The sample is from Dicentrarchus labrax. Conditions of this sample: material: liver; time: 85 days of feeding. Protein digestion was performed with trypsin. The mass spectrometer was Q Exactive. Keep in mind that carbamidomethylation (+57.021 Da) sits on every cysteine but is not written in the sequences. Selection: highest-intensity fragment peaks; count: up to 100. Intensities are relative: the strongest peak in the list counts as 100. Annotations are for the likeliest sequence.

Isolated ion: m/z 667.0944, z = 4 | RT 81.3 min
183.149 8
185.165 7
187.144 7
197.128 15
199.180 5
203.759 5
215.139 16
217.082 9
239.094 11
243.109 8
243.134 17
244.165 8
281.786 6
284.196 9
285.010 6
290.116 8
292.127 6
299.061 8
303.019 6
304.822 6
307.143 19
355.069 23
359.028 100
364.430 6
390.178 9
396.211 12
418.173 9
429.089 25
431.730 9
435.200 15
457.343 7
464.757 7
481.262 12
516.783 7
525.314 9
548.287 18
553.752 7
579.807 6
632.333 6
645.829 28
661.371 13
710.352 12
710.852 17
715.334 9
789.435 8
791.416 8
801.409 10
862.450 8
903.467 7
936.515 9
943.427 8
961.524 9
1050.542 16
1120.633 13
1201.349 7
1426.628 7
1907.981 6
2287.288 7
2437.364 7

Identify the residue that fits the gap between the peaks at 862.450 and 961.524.
Between the peaks lies a gap of 99.074, matching valine (V), for which the residue mass is 99.068.

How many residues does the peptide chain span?
It contains 24 residues.

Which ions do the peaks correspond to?
y(2)-NH3 290.116
y(2) 307.143
internal-FNQ 390.178
b(7) 2+ 396.211
y(3)-NH3 418.173
b(8) 2+ 431.730
y(3) 435.200
b(9) 2+ 481.262
b(10) 2+ 516.783
b(5) 525.314
y(4) 548.287
b(12)-H2O 2+ 579.807
b(13) 2+ 645.829
y(5) 661.371
b(14) 2+ 710.352
b(14) 2+ 13C 710.852
y(6) 789.435
b(7) 791.416
b(8) 862.450
y(7) 903.467
b(9) 961.524
y(8) 1050.542

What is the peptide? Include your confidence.
GRTPLHEAVASGNEPVFNQLLQCK
Confidence in the match: almost certain
Close rivals: n/a